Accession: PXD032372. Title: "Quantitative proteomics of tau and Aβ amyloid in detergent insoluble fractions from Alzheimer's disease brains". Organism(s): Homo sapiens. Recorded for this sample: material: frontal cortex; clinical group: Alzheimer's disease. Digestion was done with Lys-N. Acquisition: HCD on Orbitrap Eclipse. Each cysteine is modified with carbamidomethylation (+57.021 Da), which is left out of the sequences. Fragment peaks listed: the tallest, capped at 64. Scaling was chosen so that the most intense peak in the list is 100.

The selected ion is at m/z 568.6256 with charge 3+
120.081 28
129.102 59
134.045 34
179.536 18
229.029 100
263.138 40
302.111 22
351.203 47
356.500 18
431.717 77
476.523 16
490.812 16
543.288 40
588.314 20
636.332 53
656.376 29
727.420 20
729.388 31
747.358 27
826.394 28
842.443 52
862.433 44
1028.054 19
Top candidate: KIWDLADPEGKGFLD
Est. probability: 99%
Chemical formula: C79H118N18O24; Mass error: -1.0 ppm; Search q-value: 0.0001
Matched peaks:
ion	m/z
y8^2	431.717
y6	636.332
b7	842.443
y8	862.433
b4	543.288
y1	134.045
b13^2	729.388
b5	656.376
F immonium	120.081
y7-H2O	747.358
int. WD	302.111
b6	727.420